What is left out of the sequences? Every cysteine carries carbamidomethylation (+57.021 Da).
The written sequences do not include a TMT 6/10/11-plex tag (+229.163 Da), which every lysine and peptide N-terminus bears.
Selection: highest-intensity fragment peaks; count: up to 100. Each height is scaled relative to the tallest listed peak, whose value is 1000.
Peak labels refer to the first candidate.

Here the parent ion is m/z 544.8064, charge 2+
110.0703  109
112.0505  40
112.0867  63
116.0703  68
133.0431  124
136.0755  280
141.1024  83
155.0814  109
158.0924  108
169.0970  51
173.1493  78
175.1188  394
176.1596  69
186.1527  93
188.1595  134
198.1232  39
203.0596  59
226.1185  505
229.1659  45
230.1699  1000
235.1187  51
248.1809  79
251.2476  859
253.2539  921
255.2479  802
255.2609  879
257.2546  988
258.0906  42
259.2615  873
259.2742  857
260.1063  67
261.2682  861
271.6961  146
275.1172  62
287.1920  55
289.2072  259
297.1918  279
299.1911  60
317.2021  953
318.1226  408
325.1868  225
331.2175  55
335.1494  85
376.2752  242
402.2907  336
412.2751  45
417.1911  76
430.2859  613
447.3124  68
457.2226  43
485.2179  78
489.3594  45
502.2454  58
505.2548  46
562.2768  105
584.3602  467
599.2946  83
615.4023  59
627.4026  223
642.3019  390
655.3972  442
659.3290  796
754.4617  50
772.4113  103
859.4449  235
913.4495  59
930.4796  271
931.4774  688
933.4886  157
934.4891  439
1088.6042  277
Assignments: 175.1188: y(1) | 335.1494: y(2) | 505.2548: y(4) | 562.2768: y(5) | 659.3290: y(6) | 772.4113: y(7) | 317.2021: b(1) | 430.2859: b(2) | 584.3602: b(4) | 655.3972: b(5) | 754.4617: b(6) | 158.0924: y(1)-NH3 | 318.1226: y(2)-NH3 | 417.1911: y(3)-NH3 | 642.3019: y(6)-NH3 | 412.2751: b(2)-H2O | 289.2072: a(1) | 402.2907: a(2) | 627.4026: a(5) | 1088.6042: p | 226.1185: int. PGA | 325.1868: int. PGAV | 485.2179: int. PGAVC | 112.0867: immonium R-NH3 | 133.0431: immonium C(cam) | 230.1699: tag ion
Shortlist: {"SLPGAVCR": "very high"}
Modified residues: only the fixed ones
Chemical formula: C43[13C]4H82N13[15N]O13S
Monoisotopic mass: 1087.6011 Da
Precursor error: -2.6 ppm
Intensity explained: 41%
Backbone bonds with an ion: 7 of 7
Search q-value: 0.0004
Measured neutral mass: 1087.598 Da
Residues whose order the peaks leave open: none

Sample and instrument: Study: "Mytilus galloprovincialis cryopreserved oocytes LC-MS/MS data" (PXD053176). This one is from Mytilus galloprovincialis. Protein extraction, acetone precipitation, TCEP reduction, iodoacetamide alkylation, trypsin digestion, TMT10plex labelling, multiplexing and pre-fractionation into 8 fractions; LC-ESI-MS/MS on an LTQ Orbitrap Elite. The sample: material: oocytes; multiplexed conditions: seawater control, DMSO 1.5 M, ethylene glycol 1.5 M, each cryoprotectant with flash freezing or monitored slow freezing; fraction: 5. The digestion used trypsin. Acquisition instrument: LTQ Orbitrap Elite.